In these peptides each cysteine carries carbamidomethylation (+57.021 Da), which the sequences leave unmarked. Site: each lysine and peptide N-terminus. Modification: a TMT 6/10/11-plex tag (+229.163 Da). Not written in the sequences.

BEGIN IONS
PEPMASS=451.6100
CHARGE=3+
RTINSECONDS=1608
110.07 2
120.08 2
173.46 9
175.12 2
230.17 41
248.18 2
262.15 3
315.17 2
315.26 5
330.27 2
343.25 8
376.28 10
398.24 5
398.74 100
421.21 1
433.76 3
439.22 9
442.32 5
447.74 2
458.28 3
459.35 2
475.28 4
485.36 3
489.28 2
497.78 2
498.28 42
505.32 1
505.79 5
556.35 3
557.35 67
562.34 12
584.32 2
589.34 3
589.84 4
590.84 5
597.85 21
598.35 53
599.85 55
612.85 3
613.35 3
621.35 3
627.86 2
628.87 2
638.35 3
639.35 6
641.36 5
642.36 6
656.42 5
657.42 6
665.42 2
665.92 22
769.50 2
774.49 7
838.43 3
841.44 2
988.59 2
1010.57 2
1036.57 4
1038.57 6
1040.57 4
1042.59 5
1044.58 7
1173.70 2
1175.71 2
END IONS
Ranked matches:
- IVDVIGEK, carrying a sodium ion in place of a proton (+21.982 Da) at an undetermined site (prob. 90%)
Species: Homo sapiens
Observed mass: 1351.808 Da
Peak identities: whole tag 230.17 | a(1) 315.26 | b(1) 343.25 | y(1) 376.28 | y(5)++ 398.74 | internal-VIGE(+21.98) 421.21 | b(2) 442.32 | y(6)-NH3++ 447.74 | y(7)++ 505.79 | b(3) 557.35 | y(3) 584.32 | b(4) 656.42 | b(5) 769.50 | y(7) 1010.57

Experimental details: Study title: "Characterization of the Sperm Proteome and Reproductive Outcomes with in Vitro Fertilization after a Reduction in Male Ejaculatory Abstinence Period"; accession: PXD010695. The sample was obtained from Homo sapiens. The sample: material: sperm from semen; clinical group: normal. Digested with trypsin. Note that the data were acquired on Orbitrap Fusion with HCD fragmentation.